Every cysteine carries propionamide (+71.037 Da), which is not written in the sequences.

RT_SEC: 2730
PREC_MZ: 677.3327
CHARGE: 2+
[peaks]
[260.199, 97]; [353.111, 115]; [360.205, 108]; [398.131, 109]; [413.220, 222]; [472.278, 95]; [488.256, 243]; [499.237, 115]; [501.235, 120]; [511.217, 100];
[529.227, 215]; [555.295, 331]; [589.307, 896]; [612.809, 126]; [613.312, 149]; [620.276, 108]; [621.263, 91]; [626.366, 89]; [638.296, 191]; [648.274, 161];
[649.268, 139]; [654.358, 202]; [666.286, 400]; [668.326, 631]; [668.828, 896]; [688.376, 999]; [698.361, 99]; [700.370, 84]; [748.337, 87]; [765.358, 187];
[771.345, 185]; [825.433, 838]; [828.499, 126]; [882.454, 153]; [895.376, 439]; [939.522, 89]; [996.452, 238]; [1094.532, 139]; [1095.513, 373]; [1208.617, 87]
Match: EDGNLHVTQGAGR
Match confidence: 0.99
Chemical formula: C54H88N20O21; Monoisotopic mass: 1352.6433 Da; Precursor error: +5.6 ppm; Share of listed intensity explained: 66%; Backbone bonds with an ion: 6 of 12; Protein: Dihydropyrimidinase-related protein 3 (DPYSL3, Q14195); Position in protein: 455-467; Species: Homo sapiens; Precursor neutral mass: 1352.651 Da; Cleavage: one end was not made by the enzyme; Order not shown by the fragments: G3-L5, Q9-R13
Identified fragments: 688.376 is y7, 589.307 is y6, 668.828 is precursor-H2O^2+i, 825.433 is y8, 668.326 is precursor-H2O^2, 666.286 is b6, 555.295 is y11^2, 488.256 is y5, 413.220 is y8^2, 529.227 is b5, 765.358 is b7, 648.274 is b6-H2O, 613.312 is y12^2+i, 612.809 is y12^2, 501.235 is a5, 398.131 is b4-H2O, 511.217 is b5-H2O

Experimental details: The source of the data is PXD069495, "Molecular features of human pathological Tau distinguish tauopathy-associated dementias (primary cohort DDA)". Source species: Homo sapiens. The sample: material: cerebral cortex; clinical group: Alzheimer disease; extract: sarkosyl-insoluble fraction. Protein cleavage by trypsin. Source instrument: timsTOF Pro.